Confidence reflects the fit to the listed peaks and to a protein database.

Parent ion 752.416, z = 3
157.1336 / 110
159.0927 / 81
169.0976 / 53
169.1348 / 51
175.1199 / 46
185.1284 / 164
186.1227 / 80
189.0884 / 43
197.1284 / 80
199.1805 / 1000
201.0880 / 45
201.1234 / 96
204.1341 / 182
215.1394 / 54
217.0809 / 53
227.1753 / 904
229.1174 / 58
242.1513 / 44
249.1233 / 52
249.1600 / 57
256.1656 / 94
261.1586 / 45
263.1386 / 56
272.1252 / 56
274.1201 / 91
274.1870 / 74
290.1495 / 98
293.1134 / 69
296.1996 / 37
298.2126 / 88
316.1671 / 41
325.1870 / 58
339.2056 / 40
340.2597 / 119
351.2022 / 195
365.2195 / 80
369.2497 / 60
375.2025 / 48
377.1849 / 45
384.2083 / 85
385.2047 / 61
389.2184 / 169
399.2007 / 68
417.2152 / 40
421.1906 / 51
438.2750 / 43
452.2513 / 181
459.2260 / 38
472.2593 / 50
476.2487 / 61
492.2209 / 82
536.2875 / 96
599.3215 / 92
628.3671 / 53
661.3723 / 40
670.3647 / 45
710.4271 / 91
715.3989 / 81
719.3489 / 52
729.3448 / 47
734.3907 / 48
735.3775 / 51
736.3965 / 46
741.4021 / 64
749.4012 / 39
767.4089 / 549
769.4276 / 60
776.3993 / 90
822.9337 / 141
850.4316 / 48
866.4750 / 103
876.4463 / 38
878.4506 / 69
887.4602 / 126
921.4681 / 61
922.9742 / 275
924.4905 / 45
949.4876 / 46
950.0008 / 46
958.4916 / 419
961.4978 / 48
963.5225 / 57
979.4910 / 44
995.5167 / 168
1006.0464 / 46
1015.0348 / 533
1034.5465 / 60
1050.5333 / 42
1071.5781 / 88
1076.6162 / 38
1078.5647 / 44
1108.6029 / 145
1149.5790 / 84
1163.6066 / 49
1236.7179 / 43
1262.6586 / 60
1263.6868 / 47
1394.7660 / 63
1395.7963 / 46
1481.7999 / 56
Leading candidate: ILIAAEYSGTKIEVPAFTFGK (confident)
Modifications: none | Chemical formula: C107H167N23O30 | Matched intensity: 68% | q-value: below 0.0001 | Species: Nematostella vectensis
What each peak is:
* 199.1805 = a2
* 227.1753 = b2
* 767.4089 = y7
* 1015.0348 = y19++
* 958.4916 = y18++
* 922.9742 = y17++
* 351.2022 = y3
* 204.1341 = y2
* 452.2513 = y4
* 995.5167 = y9
* 185.1284 = internal IA
* 1108.6029 = y10
* 822.9337 = y15++
* 887.4602 = y16++
* 340.2597 = b3
* 157.1336 = internal IA-CO
* 866.4750 = y8
* 201.1234 = internal EV-CO
* 256.1656 = internal IAA
* 599.3215 = y5
* 298.2126 = internal LIA
* 1071.5781 = y20++
* 384.2083 = y7++
* 186.1227 = y2-H2O
* 197.1284 = internal VP
* 293.1134 = internal EY
* 878.4506 = y16-H2O++
* 741.4021 = y14++
* 1394.7660 = y13
* 385.2047 = internal IAAE
* 369.2497 = internal LIAA
* 229.1174 = internal EV
* 272.1252 = internal AAE
* 1481.7999 = y14
* 169.0976 = internal PA
* 249.1233 = internal FT
* 169.1348 = internal VP-CO
* 375.2025 = y7-H2O++
* 949.4876 = y18-H2O++
* 201.0880 = internal AE
* 316.1671 = internal PAF
* 417.2152 = internal PAFT
* 749.4012 = y7-H2O

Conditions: Sampled organism(s): Nematostella vectensis. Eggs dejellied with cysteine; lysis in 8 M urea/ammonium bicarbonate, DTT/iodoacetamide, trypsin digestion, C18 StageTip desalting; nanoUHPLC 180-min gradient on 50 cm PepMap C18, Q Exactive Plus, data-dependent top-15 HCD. The protein sample was treated with trypsin for digestion. Spectra were acquired by HCD fragmentation.